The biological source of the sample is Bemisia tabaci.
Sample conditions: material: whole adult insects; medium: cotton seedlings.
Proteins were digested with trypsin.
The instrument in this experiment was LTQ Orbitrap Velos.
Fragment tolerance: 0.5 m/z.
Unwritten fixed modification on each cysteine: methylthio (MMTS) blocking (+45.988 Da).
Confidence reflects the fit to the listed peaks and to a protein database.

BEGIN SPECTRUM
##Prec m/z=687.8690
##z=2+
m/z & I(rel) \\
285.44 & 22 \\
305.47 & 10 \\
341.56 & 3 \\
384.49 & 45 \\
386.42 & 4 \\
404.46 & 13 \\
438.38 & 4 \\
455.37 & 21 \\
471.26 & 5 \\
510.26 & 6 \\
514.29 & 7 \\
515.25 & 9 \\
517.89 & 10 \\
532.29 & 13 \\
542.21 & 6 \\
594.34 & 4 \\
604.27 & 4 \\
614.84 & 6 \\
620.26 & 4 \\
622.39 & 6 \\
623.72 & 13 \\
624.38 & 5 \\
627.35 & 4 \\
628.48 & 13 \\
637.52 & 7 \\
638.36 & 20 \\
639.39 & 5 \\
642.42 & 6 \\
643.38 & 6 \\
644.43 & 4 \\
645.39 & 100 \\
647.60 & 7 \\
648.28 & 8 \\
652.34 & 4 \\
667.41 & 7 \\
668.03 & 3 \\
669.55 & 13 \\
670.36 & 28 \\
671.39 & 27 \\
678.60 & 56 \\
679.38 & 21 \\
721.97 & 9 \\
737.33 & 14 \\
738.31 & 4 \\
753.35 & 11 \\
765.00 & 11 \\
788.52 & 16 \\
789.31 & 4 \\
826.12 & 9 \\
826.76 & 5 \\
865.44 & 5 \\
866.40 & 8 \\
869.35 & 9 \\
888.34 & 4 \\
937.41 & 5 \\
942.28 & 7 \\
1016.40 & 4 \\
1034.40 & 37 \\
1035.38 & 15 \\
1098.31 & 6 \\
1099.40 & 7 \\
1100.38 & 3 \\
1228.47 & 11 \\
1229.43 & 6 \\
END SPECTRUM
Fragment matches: 510.26: y_4, 638.36: y_5, 753.35: y_6, 866.40: y_7, 937.41: y_8, 1034.40: y_9, 517.89: y_9^2, 438.38: b_4, 622.39: b_6, 737.33: b_7, 865.44: b_8, 1099.40: b_10, 1228.47: b_11, 620.26: y_5-18, 1016.40: y_9-18, 604.27: b_6-18, 594.34: a_6, 678.60: parent-18^2, 639.39: y_5 iso1, 738.31: b_7 iso1, 1035.38: y_9 iso1, 1100.38: b_10 iso1, 1229.43: b_11 iso1
Peptide call: (pyro)-QTKPALDKYAEK, probability 0.99
PTMs: cyclisation to pyroglutamate on the N-terminus
Formula: C62H99N15O20
Error: +3.2 ppm
Share of listed intensity explained: 32%
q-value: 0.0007
Protein: 2-oxoglutarate dehydrogenase complex component E1 (BEMITA_LOCUS5149, A0A9P0F2D5)
Observed mass: 1373.723 Da
Stretches of unproven order: Q1-K3, Y9-A10